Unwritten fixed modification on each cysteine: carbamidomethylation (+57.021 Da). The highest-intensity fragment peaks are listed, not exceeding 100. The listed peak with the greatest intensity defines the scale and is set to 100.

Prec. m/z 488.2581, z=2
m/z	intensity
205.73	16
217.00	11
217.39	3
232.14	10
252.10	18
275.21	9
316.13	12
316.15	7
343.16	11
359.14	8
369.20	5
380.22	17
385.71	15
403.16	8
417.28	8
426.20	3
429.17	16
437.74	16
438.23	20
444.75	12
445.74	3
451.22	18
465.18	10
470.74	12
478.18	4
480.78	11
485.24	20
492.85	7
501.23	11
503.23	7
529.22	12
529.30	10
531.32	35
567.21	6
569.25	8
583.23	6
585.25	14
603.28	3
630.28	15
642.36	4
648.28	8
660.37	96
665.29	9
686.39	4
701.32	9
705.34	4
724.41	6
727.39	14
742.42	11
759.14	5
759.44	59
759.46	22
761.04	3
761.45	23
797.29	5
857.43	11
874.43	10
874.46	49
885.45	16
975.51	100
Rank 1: TDVENAAKK (99%)
Molecular formula: C40H70N12O16 | Matched intensity: 49% | Bond coverage: 7 of 8 | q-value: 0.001
Peaks accounted for: y2 +KK at 275.21, y4 +AA at 417.28, y5 +N at 531.32, y6 +E at 660.37, y7 +V at 759.44, y7²⁺ at 380.22, y8 +D at 874.46, y8²⁺ at 437.74, b3 +TDV at 316.15, b6 +ENA at 630.28, b7 +A at 701.32, y6-H2O at 642.36, y7-NH3 at 742.42, y8-NH3 at 857.43, parent at 975.51

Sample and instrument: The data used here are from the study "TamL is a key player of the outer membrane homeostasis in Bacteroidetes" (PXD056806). The sample was sourced from Flavobacterium johnsoniae. Recorded for this sample: medium: CYE medium. enzyme=trypsin. Acquisition was done on timsTOF Pro.